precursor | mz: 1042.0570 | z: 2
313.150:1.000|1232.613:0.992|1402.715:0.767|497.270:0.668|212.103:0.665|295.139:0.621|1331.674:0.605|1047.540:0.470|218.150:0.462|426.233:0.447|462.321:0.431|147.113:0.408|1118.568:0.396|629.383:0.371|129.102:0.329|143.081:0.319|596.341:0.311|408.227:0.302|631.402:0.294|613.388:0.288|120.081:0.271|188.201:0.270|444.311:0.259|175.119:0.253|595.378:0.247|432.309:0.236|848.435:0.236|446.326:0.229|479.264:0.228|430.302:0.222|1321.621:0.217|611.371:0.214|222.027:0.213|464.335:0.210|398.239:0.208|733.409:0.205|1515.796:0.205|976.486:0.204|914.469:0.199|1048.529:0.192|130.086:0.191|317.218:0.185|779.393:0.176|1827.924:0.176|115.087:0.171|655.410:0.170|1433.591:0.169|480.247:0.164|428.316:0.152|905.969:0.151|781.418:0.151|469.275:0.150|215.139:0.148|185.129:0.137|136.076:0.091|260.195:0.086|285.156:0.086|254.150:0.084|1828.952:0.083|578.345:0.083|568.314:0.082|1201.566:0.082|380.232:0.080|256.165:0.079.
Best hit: (carb)-VIPNTLAVNAAQDSTDLVAK
Posterior probability: 0.99
Also possible: n/a
PTMs: carbamylation on the N-terminus; Theoretical neutral mass: 2082.0957 Da; Error: +1.8 ppm; Explained intensity: 58%; Source protein: T-complex protein 1 subunit alpha (TCP1, P17987); Protein positions: 447-466; Organism: Homo sapiens; Measured neutral mass: 2082.099 Da; Residues whose order the peaks leave open: P3-T5, S14-D16
Matched peaks: {"147.113": "y1", "218.150": "y2", "317.218": "y3", "430.302": "y4", "733.409": "y7", "848.435": "y8", "976.486": "y9", "1047.540": "y10", "1118.568": "y11", "1232.613": "y12", "1331.674": "y13", "1402.715": "y14", "1515.796": "y15", "1827.924": "y18", "914.469": "y18++", "143.081": "b1", "256.165": "b2", "568.314": "b5", "129.102": "y1-H2O", "130.086": "y1-NH3", "905.969": "y18-NH3++", "115.087": "a1", "285.156": "int. AVN", "295.139": "int. PNT-H2O", "313.150": "int. PNT", "398.239": "int. LAVN", "426.233": "int. IPNT", "497.270": "int. PNTLA", "596.341": "int. PNTLAV"}

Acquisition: Species: Homo sapiens. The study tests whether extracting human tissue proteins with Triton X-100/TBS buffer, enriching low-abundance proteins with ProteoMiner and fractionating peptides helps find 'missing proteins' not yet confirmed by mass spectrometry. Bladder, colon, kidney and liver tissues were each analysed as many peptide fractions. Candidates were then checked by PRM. Conditions of this sample: material: liver tissue; method: LC-MS/MS, Q Exactive HF. Peptide fragmentation: HCD.